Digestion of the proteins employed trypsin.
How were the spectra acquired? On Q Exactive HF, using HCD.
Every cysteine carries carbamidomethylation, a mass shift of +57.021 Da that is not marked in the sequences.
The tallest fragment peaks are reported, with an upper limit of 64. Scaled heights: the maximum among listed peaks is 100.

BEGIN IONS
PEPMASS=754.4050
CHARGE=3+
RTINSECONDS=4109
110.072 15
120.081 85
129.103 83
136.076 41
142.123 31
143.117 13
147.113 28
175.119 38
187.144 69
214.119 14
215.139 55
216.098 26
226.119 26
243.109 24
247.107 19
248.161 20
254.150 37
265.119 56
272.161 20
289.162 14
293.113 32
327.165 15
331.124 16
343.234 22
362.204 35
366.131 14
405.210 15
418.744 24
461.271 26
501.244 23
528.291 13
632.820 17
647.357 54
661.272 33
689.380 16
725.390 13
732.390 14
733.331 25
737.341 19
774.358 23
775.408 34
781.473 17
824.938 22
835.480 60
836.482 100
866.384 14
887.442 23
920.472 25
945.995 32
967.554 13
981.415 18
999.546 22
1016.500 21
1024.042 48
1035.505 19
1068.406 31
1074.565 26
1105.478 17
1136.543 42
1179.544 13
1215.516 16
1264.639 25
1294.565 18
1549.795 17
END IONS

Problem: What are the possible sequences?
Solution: {"ITGVNQVTALKTDGSSEVVNTK": "99%"}

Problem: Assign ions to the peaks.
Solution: {"y1-H2O": 129.103, "y1": 147.113, "a2": 187.144, "b2": 215.139, "y2": 248.161, "b3-H2O": 254.150, "b3": 272.161, "internal LKT": 343.234, "y3": 362.204, "y4": 461.271, "y12++": 632.820, "y6": 689.380, "y15++": 775.408, "y16++": 824.938, "y9": 920.472, "y18++": 945.995, "y20++": 1024.042, "y10": 1035.505, "y21++": 1074.565, "y11": 1136.543, "y12": 1264.639, "y15": 1549.795}

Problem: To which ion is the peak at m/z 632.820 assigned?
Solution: That's y12++ at m/z 632.820, in other words the last 12 residues (KTDGSSEVVNTK), charge 2+.

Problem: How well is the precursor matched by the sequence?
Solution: The expected m/z is 754.4043, making the error +0.9 ppm.

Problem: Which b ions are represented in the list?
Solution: b2 and b3.

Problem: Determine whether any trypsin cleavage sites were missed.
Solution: Missed cleavage count: 1; located after K11.